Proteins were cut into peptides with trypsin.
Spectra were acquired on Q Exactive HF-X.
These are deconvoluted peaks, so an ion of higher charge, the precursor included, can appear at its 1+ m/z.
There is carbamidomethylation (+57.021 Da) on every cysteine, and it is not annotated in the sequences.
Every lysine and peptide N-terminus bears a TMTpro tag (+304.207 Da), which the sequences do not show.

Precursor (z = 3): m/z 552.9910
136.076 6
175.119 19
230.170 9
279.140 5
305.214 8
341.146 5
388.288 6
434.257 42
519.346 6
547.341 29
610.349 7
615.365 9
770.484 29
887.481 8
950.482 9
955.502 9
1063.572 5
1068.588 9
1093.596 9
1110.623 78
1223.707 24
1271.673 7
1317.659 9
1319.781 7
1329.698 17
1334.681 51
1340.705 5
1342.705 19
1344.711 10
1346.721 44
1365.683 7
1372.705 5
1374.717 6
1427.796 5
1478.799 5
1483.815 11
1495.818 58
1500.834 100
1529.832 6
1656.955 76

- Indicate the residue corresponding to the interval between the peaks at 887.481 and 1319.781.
  Gap of 432.300 observed, consistent with residue mass 432.302 for lysine (K) with a TMTpro tag.

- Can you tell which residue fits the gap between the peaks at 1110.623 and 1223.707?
  Peak-to-peak difference 113.084; matches leucine or isoleucine (L/I), residue mass 113.084.

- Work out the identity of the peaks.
  175.119 → y1
770.484 → y3
1110.623 → y7
1223.707 → y8
434.257 → b1
547.341 → b2
887.481 → b6
1319.781 → b7
1093.596 → y7-NH3
519.346 → a2
1656.955 → precursor
341.146 → int. PGAD
136.076 → immonium Y
305.214 → cleaved tag

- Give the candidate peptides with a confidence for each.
  1. EIPGADKYR - 99%

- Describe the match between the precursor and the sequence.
  We calculate m/z 552.9903, so the error is +1.2 ppm.